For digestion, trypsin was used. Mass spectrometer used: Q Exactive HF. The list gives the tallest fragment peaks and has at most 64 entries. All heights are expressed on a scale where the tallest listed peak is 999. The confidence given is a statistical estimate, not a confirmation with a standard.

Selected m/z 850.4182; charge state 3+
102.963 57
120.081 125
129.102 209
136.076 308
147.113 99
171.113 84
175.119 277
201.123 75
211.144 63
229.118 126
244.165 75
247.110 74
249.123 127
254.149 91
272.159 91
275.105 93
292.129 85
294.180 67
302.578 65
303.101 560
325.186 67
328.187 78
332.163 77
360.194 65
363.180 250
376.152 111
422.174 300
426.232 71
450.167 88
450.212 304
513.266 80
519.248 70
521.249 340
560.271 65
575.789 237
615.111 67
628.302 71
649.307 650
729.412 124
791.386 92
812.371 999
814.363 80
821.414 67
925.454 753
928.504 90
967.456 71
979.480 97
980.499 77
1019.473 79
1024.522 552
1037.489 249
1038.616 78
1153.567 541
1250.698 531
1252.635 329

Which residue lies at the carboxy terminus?
Arginine, i.e. R.

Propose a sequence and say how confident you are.
VATATSSQGYALM(+15.99)VEVLYQASGMR [99%]

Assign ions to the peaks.
imm(Y) = 136.076; b2+ = 171.113; y1+ = 175.119; int VE-CO = 201.123; int VE = 229.118; a3+ = 244.165; int M(+15.99)V = 247.110; b3-H2O+ = 254.149; b3+ = 272.159; int YQ = 292.129; b4-H2O+ = 325.186; int VEV = 328.187; int ALM(+15.99) = 332.163; int LM(+15.99)V = 360.194; y3+ = 363.180; int M(+15.99)VE = 376.152; b5-H2O+ = 426.232; y4+ = 450.212; b6-H2O+ = 513.266; y5+ = 521.249; y6+ = 649.307; y7+ = 812.371; y8+ = 925.454; b11-H2O+ = 1019.473; y9+ = 1024.522; b11+ = 1037.489; y10+ = 1153.567; y11+ = 1252.635

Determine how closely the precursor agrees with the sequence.
Theoretical m/z = 850.4173, thus error = +1.0 ppm.

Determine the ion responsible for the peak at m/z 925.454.
The signal at m/z 925.454 corresponds to y8+, namely the last 8 residues (LYQASGMR), charge 1+.

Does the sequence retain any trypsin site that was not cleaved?
It has none.

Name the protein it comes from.
Pyruvate synthase subunit PorA (NAMH_0242, B9L7Q8, Nautilia profundicola), residues 82 to 105.